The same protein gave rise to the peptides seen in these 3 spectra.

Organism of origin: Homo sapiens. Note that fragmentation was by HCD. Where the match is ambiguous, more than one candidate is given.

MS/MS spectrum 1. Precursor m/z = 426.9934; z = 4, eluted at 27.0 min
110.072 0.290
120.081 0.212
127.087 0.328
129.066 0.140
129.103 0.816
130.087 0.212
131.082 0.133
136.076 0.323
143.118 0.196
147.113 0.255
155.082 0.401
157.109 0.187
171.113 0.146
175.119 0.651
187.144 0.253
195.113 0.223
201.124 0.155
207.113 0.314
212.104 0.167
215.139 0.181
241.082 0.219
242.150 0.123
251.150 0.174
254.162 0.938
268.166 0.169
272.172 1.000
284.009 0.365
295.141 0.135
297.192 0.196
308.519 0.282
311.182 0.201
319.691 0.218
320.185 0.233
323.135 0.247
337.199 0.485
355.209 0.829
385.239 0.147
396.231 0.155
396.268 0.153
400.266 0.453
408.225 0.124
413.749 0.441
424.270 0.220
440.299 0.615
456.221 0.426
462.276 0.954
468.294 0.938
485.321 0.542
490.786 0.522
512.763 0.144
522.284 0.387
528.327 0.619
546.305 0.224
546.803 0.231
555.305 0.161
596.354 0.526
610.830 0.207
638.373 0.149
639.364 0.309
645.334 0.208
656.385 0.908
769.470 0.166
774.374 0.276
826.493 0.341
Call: RPTLQEGPGLQQKPR
Match probability: 99%
Peak labels:
127.09,GP-CO internal
143.12,GL-CO internal
155.08,GP internal
157.11,y1-H2O
171.11,GL internal
175.12,y1
187.14,TL-CO internal
212.10,GPG internal
215.14,TL internal
242.15,LQ internal
254.16,b2
268.17,PGL internal
272.17,y2
308.52,y8+++
320.19,y5-NH3++
337.20,b3-H2O
355.21,b3
385.24,y6++
400.27,y3
413.75,y7++
440.30,a4
462.28,y8++
468.29,b4
490.79,y9++
528.33,y4
546.31,y10-H2O++
546.80,y10-H2O++ isotope
555.31,y10++
596.35,b5
610.83,y11-NH3++
639.36,y5-NH3
656.39,y5
769.47,y6
826.49,y7

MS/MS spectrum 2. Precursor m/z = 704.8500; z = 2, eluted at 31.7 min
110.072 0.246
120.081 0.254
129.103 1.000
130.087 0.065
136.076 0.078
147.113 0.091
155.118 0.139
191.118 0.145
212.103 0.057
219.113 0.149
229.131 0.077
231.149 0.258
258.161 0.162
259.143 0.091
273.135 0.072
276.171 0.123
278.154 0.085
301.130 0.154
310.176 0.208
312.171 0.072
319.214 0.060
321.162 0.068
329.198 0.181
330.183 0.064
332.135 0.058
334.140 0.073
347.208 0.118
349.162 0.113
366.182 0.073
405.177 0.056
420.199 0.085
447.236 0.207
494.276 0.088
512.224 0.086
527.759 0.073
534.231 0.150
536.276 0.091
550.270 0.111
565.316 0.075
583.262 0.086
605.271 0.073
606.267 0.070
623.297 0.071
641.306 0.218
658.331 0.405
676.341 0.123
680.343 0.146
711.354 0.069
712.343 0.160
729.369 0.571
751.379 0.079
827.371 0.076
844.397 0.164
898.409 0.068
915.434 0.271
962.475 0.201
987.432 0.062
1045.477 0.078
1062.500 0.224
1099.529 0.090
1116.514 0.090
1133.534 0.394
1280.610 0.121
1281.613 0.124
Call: KFAFADAPNHYK
Match probability: 90%
Peak labels:
110.07,immonium H
120.08,immonium F
129.10,y1-H2O
130.09,y1-NH3
136.08,immonium Y
147.11,y1
191.12,FA-CO internal
212.10,PN internal
219.11,FA internal
258.16,b2-H2O
259.14,b2-NH3
273.14,HY-CO internal
276.17,b2
301.13,HY internal
310.18,y2
319.21,a3
329.20,b3-H2O
330.18,b3-NH3
334.14,FAD internal
347.21,b3
349.16,PNH internal
366.18,FAF internal
405.18,AFAD internal
420.20,APNH internal
447.24,y3
494.28,b4
512.22,PNHY internal
550.27,b10++
565.32,b5
641.31,y5-NH3
658.33,y5
680.34,b6
712.34,y6-NH3
729.37,y6
751.38,b7
827.37,y7-NH3
844.40,y7
898.41,y8-NH3
915.43,y8
962.48,b9
1045.48,y9-NH3
1062.50,y9
1099.53,b10
1116.51,y10-NH3
1133.53,y10
1280.61,y11
1281.61,y11 isotope

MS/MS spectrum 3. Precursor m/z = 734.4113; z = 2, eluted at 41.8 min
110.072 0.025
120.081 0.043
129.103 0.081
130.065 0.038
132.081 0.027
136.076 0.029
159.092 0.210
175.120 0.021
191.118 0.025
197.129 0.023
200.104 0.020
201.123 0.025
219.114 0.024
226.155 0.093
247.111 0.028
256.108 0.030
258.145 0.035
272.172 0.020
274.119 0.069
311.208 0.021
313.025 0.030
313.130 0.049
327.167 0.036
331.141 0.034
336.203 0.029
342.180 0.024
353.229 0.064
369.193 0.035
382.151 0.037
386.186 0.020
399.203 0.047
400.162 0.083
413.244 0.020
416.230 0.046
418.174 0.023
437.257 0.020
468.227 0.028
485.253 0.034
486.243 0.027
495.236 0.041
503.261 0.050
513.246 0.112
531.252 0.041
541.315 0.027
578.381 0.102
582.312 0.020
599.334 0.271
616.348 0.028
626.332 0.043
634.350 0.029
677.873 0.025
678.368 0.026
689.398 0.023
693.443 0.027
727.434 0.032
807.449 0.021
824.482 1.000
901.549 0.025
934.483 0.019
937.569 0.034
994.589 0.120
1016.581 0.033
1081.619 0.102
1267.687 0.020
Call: LSWSGIPKPVRPM
Match probability: 99%
Peak labels:
159.09,immonium W
197.13,PV internal
201.12,b2
226.16,PK internal
247.11,y2
256.11,SW-H2O internal
258.15,SGI internal
274.12,SW internal
313.13,WSG-H2O internal
331.14,WSG internal
353.23,PVR internal
369.19,b3-H2O
386.19,y3-NH3
418.17,SWSG internal
485.25,y4-NH3
503.26,a5
513.25,b5-H2O
531.25,b5
541.32,y10++
578.38,PKPVR internal
582.31,y5-NH3
599.33,y5
626.33,b6-H2O
634.35,y11++
677.87,y12++
727.43,y6
807.45,y7-NH3
824.48,y7
937.57,y8
994.59,y9
1081.62,y10
1267.69,y11

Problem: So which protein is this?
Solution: TBC1 domain family member 22A (TBC1D22A, Q8WUA7).

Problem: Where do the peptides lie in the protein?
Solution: RPTLQEGPGLQQKPR (111-125), LSWSGIPKPVRPM (218-230), KFAFADAPNHYK (505-516).

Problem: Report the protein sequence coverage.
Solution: 40 of 517 residues covered (8%).